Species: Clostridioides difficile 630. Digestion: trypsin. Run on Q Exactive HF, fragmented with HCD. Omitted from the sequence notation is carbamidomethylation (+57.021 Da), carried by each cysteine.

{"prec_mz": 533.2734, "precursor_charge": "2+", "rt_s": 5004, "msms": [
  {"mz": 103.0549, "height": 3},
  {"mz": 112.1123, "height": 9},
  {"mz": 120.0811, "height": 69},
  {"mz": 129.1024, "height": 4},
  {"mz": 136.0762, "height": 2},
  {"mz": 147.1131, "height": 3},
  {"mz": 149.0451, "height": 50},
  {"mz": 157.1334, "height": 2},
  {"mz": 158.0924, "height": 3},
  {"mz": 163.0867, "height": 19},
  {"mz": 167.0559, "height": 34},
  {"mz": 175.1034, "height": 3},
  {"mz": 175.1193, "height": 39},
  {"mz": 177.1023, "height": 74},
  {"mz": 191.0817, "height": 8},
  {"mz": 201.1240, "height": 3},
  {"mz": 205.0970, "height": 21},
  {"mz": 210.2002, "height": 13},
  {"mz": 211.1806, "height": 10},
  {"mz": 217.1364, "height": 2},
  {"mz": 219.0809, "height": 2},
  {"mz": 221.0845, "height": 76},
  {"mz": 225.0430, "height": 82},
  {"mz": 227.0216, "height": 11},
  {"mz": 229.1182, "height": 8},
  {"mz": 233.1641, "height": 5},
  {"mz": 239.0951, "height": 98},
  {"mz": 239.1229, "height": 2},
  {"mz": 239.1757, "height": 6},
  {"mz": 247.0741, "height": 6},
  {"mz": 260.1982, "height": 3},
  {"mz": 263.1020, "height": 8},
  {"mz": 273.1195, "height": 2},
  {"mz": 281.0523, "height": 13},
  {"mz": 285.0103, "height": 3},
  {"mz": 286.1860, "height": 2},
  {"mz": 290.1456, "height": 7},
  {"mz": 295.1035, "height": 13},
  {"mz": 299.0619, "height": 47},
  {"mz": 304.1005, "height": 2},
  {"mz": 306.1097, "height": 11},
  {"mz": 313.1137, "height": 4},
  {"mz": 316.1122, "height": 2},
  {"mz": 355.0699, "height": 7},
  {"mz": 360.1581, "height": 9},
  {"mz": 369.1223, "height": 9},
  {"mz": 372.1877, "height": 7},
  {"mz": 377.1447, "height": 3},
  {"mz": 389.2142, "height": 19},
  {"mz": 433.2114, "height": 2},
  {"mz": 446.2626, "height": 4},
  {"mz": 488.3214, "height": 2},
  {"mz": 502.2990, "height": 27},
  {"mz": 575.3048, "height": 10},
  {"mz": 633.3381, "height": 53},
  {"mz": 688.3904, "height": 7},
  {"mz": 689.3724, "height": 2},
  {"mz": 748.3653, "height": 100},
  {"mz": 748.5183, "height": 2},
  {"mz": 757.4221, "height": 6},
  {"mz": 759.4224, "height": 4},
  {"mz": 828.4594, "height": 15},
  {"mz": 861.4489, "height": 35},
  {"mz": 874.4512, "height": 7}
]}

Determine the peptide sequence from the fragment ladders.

The neutral mass calculated from the precursor m/z 533.2734 and charge 2+ is 1064.532 Da.

y series, read from the C-terminus, beginning at water plus a proton (19.018):
y1 175.1193: +156.1015 = R
y2 290.1456: +115.0263 = D
y3 389.2142: +99.0686 = V
y4 502.2990: +113.0848 = L/I
y5 633.3381: +131.0391 = M
y6 748.3653: +115.0272 = D
y7 861.4489: +113.0836 = L/I
MH+ minus the last y ion: 204.09 = maybe F + G; order not shown

We read the b series from the N-terminus, starting from a proton (1.007):
b2 205.0970: +204.0897 = maybe F + G; order not shown
b4 433.2114: +228.1144 = maybe D + L/I, or E + V; order not shown

Together the steps give (204.0897 Da)LDMLVDR, with each open stretch written as its mass. L is written for L/I.

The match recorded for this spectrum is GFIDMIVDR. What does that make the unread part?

- GF: calculated 204.090, observed 204.0897
Calculated mass 1064.532 Da; observed 1064.532 Da.

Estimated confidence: very high, 99%
Labelled peaks: {"y6+": 748.37, "a2+": 177.10, "immonium F": 120.08, "y5+": 633.34, "y1+": 175.12, "y7+": 861.45, "y4+": 502.30, "b2+": 205.10, "y3+": 389.21, "internal IDM": 360.16, "internal ID": 229.12, "y3-NH3+": 372.19, "y2+": 290.15, "internal DM": 247.07, "internal ID-CO": 201.12, "y1-NH3+": 158.09, "y2-NH3+": 273.12, "b4+": 433.21, "internal DM-CO": 219.08}